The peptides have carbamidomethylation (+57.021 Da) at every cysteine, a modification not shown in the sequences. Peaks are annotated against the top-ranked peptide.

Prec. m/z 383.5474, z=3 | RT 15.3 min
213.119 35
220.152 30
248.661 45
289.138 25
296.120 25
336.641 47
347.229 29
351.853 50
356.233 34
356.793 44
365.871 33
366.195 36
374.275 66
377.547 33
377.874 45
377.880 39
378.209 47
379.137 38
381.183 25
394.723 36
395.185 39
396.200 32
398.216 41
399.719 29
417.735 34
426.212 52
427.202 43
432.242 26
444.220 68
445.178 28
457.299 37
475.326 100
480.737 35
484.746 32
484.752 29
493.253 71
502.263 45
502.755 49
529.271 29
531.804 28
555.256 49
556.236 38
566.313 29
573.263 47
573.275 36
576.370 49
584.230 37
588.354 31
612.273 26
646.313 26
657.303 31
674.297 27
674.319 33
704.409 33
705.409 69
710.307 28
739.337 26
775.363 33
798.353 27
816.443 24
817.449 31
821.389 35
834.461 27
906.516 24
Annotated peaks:
y3	374.275
precursor-18(3+)	377.547
precursor-17(3+)	377.874
precursor-18(3+) iso1	377.880
precursor-17(3+) iso1	378.209
y7(2+)	417.735
b3-18	426.212
b3-17	427.202
b3	444.220
y4	475.326
b8-17(2+)	493.253
y8-17(2+)	502.263
b4-18	555.256
b4-17	556.236
b4	573.263
y5	576.370
b5	674.319
y6	705.409
b6	775.363
y7-18	816.443
y7	834.461
Rank 1: KWEETTVKK (confident, 98%)
Mods: none | Molecular formula: C52H85N13O16 | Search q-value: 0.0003 | From protein: Fused isobutyryl-CoA mutase (NEF87_005034, A0ABY6I248) | Residues: 22-30 | Protein's organism: Candidatus Lokiarchaeum | Measured neutral mass: 1147.620 Da | Residues whose order the peaks leave open: K1-W2, V7-K9

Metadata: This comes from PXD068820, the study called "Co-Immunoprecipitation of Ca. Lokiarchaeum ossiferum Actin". Sample species: Candidatus Lokiarchaeum ossiferum. Sample conditions: material: formaldehyde-crosslinked cell lysate; treatment: anti-Lokiactin antibody pull-down; extract: immunoprecipitation, on-bead digest. The protein sample was treated with trypsin for digestion. Instrument of acquisition: timsTOF HT.